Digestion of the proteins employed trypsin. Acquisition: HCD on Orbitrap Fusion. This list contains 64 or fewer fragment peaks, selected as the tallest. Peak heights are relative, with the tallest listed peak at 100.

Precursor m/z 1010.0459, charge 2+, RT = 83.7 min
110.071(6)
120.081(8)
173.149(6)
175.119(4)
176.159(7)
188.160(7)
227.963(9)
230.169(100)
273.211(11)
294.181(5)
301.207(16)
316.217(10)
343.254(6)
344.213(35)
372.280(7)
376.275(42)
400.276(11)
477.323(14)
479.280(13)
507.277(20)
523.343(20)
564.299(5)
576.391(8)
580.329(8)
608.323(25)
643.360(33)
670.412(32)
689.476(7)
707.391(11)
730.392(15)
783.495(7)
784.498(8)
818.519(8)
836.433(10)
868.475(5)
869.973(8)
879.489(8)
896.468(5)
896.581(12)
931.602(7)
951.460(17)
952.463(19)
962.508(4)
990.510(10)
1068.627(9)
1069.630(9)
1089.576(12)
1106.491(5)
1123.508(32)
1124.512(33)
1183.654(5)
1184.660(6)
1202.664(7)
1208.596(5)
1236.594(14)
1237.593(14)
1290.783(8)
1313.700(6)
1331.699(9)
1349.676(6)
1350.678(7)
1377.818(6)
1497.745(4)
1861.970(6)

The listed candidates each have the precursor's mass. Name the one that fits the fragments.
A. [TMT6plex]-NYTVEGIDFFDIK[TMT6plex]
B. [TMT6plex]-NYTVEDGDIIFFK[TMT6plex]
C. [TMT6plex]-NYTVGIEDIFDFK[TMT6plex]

Candidate B, [TMT6plex]-NYTVEDGDIIFFK[TMT6plex].

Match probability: 0.99
Assignments: 120.081 = imm F, 230.169 = intact tag, 316.217 = a1, 344.213 = b1, 376.275 = y1, 479.280 = a2, 507.277 = b2, 523.343 = y2, 580.329 = a3, 608.323 = b3, 670.412 = y3, 707.391 = b4, 783.495 = y4, 836.433 = b5, 896.581 = y5, 951.460 = b6, 952.463 = b6 isotope, 1068.627 = y7, 1069.630 = y7 isotope, 1106.491 = b8-NH3, 1123.508 = b8, 1124.512 = b8 isotope, 1183.654 = y8, 1184.660 = y8 isotope, 1208.596 = a9, 1236.594 = b9, 1237.593 = b9 isotope, 1349.676 = b10, 1350.678 = b10 isotope